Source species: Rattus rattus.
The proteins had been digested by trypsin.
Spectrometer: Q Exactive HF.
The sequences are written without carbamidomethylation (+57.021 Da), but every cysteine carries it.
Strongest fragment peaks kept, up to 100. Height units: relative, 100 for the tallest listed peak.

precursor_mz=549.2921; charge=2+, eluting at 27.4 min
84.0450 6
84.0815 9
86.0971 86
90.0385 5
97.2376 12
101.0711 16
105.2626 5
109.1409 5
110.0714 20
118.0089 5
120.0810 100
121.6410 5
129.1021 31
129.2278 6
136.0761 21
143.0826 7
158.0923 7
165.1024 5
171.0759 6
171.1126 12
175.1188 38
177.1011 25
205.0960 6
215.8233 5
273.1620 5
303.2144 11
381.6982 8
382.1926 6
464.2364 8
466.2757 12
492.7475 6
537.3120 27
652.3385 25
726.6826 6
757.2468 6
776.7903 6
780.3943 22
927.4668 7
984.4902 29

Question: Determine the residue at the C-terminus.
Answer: It is arginine (R).

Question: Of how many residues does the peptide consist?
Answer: 9 residues long.

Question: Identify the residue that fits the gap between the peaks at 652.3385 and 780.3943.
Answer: The residue mass of glutamine (Q) is 128.0586, which matches the gap of 128.0558.

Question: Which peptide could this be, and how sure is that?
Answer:
1. IGFQDAYKR: high, 99%

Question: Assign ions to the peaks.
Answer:
mz,ion
175.1188,y1
303.2144,y2
466.2757,y3
537.3120,y4
652.3385,y5
780.3943,y6
927.4668,y7
464.2364,y7(2+)
984.4902,y8
492.7475,y8(2+)
171.1126,b2
158.0923,y1-NH3
381.6982,y6-H2O(2+)
382.1926,y6-NH3(2+)
177.1011,internal GF-CO
205.0960,internal GF
84.0450,immonium Q-NH3
84.0815,immonium K-NH3
86.0971,immonium L/I
101.0711,immonium Q
120.0810,immonium F
136.0761,immonium Y